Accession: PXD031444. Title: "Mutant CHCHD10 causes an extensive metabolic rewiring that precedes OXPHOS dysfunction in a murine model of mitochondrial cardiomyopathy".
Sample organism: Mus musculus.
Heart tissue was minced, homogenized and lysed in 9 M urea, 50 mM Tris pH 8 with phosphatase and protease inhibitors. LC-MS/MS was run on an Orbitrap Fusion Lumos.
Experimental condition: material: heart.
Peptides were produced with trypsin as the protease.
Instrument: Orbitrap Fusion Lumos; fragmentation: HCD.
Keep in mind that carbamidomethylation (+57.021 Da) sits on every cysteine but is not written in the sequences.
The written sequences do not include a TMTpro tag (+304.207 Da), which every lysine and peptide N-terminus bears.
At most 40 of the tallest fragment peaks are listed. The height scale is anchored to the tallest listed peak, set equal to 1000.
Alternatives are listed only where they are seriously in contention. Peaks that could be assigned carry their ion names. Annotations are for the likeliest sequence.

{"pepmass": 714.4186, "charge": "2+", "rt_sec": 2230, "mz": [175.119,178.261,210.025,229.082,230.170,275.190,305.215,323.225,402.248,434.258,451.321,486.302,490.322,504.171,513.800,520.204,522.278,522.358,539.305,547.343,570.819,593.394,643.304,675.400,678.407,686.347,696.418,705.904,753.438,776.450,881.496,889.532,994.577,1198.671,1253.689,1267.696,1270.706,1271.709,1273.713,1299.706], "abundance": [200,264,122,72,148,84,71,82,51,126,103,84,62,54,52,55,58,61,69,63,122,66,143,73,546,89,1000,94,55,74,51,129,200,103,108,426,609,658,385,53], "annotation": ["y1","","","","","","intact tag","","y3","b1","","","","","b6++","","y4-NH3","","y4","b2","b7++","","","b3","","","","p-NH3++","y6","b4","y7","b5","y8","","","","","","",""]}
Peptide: ELQTLHNLR
Assignment confidence: confident, 99%
PTMs: only the fixed ones | Bonds covered: 8 of 8 | Precursor neutral mass: 1426.823 Da | Order not shown by the fragments: none